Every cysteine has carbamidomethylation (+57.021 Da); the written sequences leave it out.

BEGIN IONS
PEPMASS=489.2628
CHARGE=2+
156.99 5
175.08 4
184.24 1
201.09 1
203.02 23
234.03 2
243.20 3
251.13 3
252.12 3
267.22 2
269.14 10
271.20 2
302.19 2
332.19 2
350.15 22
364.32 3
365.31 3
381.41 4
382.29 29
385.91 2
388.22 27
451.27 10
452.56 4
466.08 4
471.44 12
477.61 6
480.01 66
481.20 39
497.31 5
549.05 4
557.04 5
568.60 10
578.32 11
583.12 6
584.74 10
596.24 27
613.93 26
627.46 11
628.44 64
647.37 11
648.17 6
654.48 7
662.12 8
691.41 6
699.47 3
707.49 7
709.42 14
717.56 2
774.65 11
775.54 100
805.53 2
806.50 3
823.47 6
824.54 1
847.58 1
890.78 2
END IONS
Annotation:
269.14	y2
382.29	y3
628.44	y5
775.54	y6
388.22	y6++
203.02	b2
350.15	b3
497.31	b4
596.24	b5
709.42	b6
823.47	b7
251.13	y2-H2O
252.12	y2-NH3
364.32	y3-H2O
332.19	b3-H2O
578.32	b5-H2O
691.41	b6-H2O
806.50	b7-NH3
175.08	a2
480.01	parent-H2O++
824.54	b7 iso1
Ranking:
1. SDFFVINK[Label:13C(6)15N(2)] (99%)
Molecular formula: C40[13C]6H68N8[15N]2O13
Intensity explained: 65%
Bond coverage: 6 of 7
From protein: Urease accessory protein UreG (ureG, A6QJD3)
Residues: 142-149
Taxon: Staphylococcus aureus
Measured neutral mass: 976.511 Da
Stretches of unproven order: S1-D2

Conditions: Taxon: Staphylococcus aureus subsp. aureus str. Newman. Recorded for this sample: strain: Newman; material: cells; medium: chemically defined medium without methionine; treatment: methionine addition after methionine deprivation; dose: 10 mM methionine. Proteins were digested with trypsin. Expect fragment mass errors of up to 0.5 m/z.